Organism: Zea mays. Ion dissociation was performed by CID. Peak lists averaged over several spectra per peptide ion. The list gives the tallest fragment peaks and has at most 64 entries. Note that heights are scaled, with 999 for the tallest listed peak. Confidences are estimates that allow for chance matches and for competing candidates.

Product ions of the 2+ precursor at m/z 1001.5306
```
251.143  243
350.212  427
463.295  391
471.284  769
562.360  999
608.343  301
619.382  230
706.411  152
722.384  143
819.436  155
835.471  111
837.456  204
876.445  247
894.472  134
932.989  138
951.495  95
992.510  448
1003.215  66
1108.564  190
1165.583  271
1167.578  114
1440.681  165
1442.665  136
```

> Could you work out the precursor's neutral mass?
Evaluating 2 × (m/z − 1.00728) gives 2001.047 Da.

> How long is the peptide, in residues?
Number of residues: 19.

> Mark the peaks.
251.14 b2
350.21 b3
463.30 b4
471.28 y4
562.36 b5
608.34 y5
619.38 b6
706.41 b7
722.38 y6
819.44 b8-H2O
835.47 y7
837.46 b8
876.45 y17 2+
894.47 b9
932.99 y18 2+
951.50 b10
992.51 precursor-H2O 2+
1108.56 y10
1165.58 y11
1167.58 b12
1440.68 y14

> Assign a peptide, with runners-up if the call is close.
HIVLVGSMGGTDINHPLNK
Estimated probability: 0.99
Also possible: none

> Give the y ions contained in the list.
y4, y5, y6, y7, y10, y11, y14, y17 and y18.

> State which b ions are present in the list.
b2, b3, b4, b5, b6, b7, b8, b9, b10 and b12.

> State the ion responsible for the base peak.
m/z 562.360 represents b5, namely the first 5 residues (HIVLV), charge 1+.